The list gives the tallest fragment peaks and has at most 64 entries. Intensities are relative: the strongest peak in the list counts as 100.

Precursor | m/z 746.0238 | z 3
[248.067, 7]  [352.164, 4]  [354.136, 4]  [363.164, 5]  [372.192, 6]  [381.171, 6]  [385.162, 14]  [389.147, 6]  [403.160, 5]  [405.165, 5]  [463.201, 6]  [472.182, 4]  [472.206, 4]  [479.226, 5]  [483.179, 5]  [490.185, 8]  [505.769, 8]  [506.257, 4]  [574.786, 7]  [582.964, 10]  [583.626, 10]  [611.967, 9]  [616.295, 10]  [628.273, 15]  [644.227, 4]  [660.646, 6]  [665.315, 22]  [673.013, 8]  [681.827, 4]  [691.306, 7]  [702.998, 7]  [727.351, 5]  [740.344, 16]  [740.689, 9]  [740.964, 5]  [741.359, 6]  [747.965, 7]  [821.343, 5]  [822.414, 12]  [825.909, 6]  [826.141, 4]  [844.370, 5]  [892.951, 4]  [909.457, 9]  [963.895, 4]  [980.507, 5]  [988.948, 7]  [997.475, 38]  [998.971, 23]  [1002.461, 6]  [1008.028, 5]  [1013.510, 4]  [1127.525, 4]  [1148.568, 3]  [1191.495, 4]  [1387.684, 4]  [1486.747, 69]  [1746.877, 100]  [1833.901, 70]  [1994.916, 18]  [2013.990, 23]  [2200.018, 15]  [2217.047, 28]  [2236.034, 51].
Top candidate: EIC[Carbamidomethyl]SPYPIEHPYHTHISR
How sure: 90%
Modifications: carbamidomethylation on C3; Theoretical neutral mass: 2235.0531 Da; Precursor mass error: -1.6 ppm; Matched intensity: 43%; Bonds covered: 5 of 17; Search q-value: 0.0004; Protein's organism: Mus musculus; Precursor neutral mass: 2235.050 Da
What each peak is:
* 505.769 = y8²⁺
* 1486.747 = y12
* 1746.877 = y14
* 1833.901 = y15
* 997.475 = y16²⁺
* 665.315 = y16³⁺
* 403.160 = b3
* 988.948 = y16-NH3²⁺
* 472.182 = b4-H2O
* 740.344 = precursor-NH3³⁺

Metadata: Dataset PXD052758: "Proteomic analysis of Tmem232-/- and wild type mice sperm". The sample material stems from Mus musculus. Sample details: material: sperm from caudal epididymis; time: 8 weeks old; multiplexed genotypes: Tmem232 knockout and wild type. Proteolysis was carried out with trypsin. The mass spectrometer used for acquisition was timsTOF Pro. Multiply charged fragments may be listed at their singly charged m/z, since the data were charge-deconvoluted.